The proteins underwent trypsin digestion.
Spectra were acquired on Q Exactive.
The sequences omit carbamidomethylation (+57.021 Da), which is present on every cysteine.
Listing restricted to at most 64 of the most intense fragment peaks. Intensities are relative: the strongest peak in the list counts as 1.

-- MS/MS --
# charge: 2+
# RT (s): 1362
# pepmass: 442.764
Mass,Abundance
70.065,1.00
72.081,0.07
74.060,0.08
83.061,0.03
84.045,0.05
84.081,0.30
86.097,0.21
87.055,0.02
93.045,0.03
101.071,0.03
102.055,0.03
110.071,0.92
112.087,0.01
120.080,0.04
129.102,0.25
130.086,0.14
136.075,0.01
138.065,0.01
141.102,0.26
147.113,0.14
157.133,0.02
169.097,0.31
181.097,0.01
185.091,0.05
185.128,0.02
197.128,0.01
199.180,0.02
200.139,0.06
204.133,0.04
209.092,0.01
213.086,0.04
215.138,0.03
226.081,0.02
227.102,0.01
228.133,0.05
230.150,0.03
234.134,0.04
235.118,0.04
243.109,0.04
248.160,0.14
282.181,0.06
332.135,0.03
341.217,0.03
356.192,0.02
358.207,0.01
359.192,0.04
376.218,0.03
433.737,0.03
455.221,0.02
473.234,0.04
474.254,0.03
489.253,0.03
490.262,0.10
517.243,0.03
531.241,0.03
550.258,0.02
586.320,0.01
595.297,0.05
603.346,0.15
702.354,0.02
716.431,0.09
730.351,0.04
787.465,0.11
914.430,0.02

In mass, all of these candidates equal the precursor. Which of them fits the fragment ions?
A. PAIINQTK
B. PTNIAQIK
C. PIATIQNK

Select A (PAIINQTK). The number of matched b and y ions is 9 for A, 3 for B and 4 for C.

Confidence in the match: almost certain
Peak annotations: 70.07 P immonium, 169.10 b2, 84.08 K-NH3 immonium, 141.10 a2, 129.10 y1-H2O, 86.10 L/I immonium, 603.35 y5, 147.11 y1, 130.09 y1-NH3, 248.16 y2, 787.47 y7, 490.26 y4, 716.43 y6, 74.06 T immonium, 282.18 b3, 200.14 int(IN-CO), 84.05 Q-NH3 immonium, 228.13 int(IN), 243.11 int(NQ), 473.23 y4-NH3, 359.19 y3-NH3, 376.22 y3, 230.15 y2-H2O, 101.07 Q immonium, 341.22 int(IIN), 87.06 N immonium, 356.19 int(INQ), 185.13 int(AI), 157.13 int(AI-CO), 358.21 y3-H2O, 586.32 y5-NH3